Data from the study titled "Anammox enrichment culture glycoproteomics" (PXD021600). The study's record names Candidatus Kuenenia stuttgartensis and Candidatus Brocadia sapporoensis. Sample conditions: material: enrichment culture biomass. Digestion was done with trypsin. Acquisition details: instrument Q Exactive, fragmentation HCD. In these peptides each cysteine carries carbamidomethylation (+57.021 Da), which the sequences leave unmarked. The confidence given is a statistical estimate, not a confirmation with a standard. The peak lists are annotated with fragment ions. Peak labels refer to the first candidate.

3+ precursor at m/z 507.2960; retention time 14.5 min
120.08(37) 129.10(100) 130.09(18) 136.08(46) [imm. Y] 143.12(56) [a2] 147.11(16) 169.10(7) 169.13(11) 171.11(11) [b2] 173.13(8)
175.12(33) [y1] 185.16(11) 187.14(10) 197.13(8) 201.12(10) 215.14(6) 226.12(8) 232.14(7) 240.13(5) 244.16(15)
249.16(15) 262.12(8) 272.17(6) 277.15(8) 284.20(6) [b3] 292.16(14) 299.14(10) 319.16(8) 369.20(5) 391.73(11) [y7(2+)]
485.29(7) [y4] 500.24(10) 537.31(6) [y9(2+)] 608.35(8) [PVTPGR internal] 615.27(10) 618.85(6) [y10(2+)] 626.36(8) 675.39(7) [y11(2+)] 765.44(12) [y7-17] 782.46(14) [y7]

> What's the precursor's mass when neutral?
(m/z − 1.00728) × 3 = 1518.866 Da.

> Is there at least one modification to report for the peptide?
No, none.

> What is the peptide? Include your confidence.
GIIYYKPVTPGRR (confidence 99%)

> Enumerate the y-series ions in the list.
y1, y4, y7, y9, y10 and y11.

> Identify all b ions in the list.
b2 and b3.

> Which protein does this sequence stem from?
Large ribosomal subunit protein uL2 (rplB, Q1Q135, Kuenenia stuttgartiensis), residues 2 to 14.

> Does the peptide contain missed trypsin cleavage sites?
1, on the C-terminal side of R12.